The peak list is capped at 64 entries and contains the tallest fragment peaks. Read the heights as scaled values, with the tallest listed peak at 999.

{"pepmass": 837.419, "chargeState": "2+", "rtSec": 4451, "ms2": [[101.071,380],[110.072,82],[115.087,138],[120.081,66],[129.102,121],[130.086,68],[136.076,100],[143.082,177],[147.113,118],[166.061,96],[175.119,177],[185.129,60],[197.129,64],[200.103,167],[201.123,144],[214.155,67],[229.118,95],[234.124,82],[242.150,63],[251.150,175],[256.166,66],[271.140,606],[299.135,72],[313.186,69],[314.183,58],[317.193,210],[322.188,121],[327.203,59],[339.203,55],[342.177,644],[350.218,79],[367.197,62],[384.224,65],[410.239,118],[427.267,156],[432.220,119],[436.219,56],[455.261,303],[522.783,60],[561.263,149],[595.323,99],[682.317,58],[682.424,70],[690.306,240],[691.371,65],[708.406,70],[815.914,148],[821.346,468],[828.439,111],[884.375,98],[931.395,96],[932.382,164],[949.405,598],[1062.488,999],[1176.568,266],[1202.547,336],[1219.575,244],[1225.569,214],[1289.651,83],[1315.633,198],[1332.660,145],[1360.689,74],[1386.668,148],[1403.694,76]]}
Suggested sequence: AAQALR[Deamidated]LQMEEDAAR
Estimated confidence: firm, 99%
Could also be: none found
Theoretical neutral mass: 1672.8203 Da | Explained intensity: 70% | Neutral mass: 1672.823 Da | Residues the ladder does not order: none
Peak annotations: y1+ 175.119 | y3+ 317.193 | y4+ 432.220 | y5+ 561.263 | y6+ 690.306 | y7+ 821.346 | y8+ 949.405 | y9+ 1062.488 | y10+ 1219.575 | y11+ 1332.660 | y12+ 1403.694 | b2+ 143.082 | b3+ 271.140 | b4+ 342.177 | b5+ 455.261 | y8-H2O+ 931.395 | y8-NH3+ 932.382 | y10-NH3+ 1202.547 | y11-NH3+ 1315.633 | y12-NH3+ 1386.668 | b6-NH3+ 595.323 | b7-NH3+ 708.406 | a2+ 115.087 | a4+ 314.183 | a5+ 427.267 | int. AL 185.129 | int. AQ 200.103 | int. LQ-CO 214.155 | int. LQ 242.150 | int. QAL 313.186 | int. AQAL 384.224 | Q immonium 101.071

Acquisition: Derived from Homo sapiens. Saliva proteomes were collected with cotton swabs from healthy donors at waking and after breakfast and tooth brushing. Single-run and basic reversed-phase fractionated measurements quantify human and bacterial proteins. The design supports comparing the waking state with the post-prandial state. Protease: trypsin. These are HCD spectra.